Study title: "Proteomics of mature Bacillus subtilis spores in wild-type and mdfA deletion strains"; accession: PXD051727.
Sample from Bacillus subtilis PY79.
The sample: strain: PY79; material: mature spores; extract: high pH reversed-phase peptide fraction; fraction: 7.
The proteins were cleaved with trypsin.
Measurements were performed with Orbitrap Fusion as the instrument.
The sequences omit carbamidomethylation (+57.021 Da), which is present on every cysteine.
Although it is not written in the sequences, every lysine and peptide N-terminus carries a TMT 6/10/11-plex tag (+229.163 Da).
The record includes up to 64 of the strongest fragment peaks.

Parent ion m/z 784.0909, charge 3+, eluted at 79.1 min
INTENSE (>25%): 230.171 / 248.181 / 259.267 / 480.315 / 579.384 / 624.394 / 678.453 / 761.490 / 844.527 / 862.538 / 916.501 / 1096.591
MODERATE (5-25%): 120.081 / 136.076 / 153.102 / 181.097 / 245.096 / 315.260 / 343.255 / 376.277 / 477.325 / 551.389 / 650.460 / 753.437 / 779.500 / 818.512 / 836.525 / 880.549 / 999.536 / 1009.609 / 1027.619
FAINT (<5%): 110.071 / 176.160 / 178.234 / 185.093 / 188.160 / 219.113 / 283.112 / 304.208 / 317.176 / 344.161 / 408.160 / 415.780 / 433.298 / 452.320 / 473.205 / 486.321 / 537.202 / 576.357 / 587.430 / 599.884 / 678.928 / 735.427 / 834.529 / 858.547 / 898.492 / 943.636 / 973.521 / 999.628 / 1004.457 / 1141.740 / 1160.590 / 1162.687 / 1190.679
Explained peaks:
376.277: y1 +K
477.325: y2 +T
624.394: y3 +F
753.437: y4 +E
916.501: y5 +Y
1160.590: y7 +PM[Oxidation]
343.255: b1 +L
480.315: b2 +H
579.384: b3 +V
678.453: b4 +V
779.500: b5 +T
880.549: b6 +T
1027.619: b7 +F
1190.679: b8 +Y
735.427: y4-H2O
898.492: y5-H2O
999.536: y6-CH4SO
1096.591: y7-CH4SO
761.490: b5-H2O
862.538: b6-H2O
1009.609: b7-H2O
315.260: a1
452.320: a2
551.389: a3
650.460: a4
999.628: a7
1162.687: a8
245.096: internal-PM[Oxidation]
408.160: internal-YPM[Oxidation]
537.202: internal-PM[Oxidation]YE
110.071: imm(H)
120.081: imm(F)
136.076: imm(Y)
230.171: tag ion
Top candidate: LHVVTTFYPM[Oxidation]YEFTK
Match probability: 99%
Calculated monoisotopic mass: 2349.2485 Da
Error: +1.0 ppm
Explained intensity: 68%
Bonds covered: 13 of 14
Observed mass: 2349.251 Da
Order not shown by the fragments: P9-M10